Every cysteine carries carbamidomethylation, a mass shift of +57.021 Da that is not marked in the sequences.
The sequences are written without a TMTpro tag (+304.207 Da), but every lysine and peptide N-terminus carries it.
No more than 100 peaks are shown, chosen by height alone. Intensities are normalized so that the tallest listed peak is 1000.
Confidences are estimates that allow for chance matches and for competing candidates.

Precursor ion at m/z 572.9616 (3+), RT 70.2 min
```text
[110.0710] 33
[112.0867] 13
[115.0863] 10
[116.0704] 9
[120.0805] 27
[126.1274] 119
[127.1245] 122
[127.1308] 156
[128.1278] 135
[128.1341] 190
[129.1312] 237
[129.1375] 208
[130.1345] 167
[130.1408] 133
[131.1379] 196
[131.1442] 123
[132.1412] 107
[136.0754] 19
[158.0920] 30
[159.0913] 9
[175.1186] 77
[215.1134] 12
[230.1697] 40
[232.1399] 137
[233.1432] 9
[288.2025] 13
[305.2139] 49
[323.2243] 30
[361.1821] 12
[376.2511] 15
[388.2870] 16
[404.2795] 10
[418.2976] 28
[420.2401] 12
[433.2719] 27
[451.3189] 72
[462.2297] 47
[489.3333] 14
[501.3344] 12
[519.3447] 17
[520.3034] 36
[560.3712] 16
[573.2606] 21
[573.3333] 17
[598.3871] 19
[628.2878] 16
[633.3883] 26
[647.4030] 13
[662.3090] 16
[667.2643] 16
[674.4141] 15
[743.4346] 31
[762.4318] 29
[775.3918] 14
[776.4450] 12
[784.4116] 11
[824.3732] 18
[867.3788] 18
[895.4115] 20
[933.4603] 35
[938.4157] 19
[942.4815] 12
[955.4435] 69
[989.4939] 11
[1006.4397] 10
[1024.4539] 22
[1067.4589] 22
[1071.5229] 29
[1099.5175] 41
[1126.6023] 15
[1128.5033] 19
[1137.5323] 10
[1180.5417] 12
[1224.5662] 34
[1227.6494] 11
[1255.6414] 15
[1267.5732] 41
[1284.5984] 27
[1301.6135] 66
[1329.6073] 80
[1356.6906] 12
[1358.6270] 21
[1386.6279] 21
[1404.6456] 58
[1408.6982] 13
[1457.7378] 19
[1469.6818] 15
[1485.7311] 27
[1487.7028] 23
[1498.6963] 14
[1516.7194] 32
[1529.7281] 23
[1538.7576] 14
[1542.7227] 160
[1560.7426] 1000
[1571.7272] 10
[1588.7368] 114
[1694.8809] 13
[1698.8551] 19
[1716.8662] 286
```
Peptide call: QSLEASLAETEGR with a sodium ion in place of a proton (+21.982 Da) (unlocalised), probability 90%
Precursor neutral mass: 1715.863 Da
Peak identities:
| m/z | ion |
|---|---|
| 175.1186 | y(1) |
| 232.1399 | y(2) |
| 361.1821 | y(3) |
| 462.2297 | y(4) |
| 662.3090 | y(6) |
| 775.3918 | y(7) |
| 933.4603 | y(9) |
| 1284.5984 | y(12) |
| 433.2719 | b(1) |
| 520.3034 | b(2) |
| 633.3883 | b(3) |
| 784.4116 | b(4) |
| 942.4815 | b(6) |
| 1126.6023 | b(8) |
| 1255.6414 | b(9) |
| 1356.6906 | b(10) |
| 1485.7311 | b(11) |
| 158.0920 | y(1)-NH3 |
| 215.1134 | y(2)-NH3 |
| 1067.4589 | y(10)-NH3 |
| 1180.5417 | y(11)-NH3 |
| 1267.5732 | y(12)-NH3 |
| 1227.6494 | a(9) |
| 1457.7378 | a(11) |
| 1716.8662 | prec |
| 112.0867 | R-NH3 immonium |
| 305.2139 | tag ion |
| 126.1274 | reporter |
| 127.1245 | reporter |
| 127.1308 | reporter |
| 128.1278 | reporter |
| 128.1341 | reporter |
| 129.1312 | reporter |
| 129.1375 | reporter |
| 130.1345 | reporter |
| 130.1408 | reporter |
| 131.1379 | reporter |
| 131.1442 | reporter |
| 132.1412 | reporter |
| 233.1432 | y(2) isotope |

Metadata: The sample under study is from Mus musculus. Recorded for this sample: material: chondrocytes; extract: total protein (unenriched); fraction: 03. Peptides were produced with trypsin as the protease. MS/MS acquired on Orbitrap Fusion Lumos.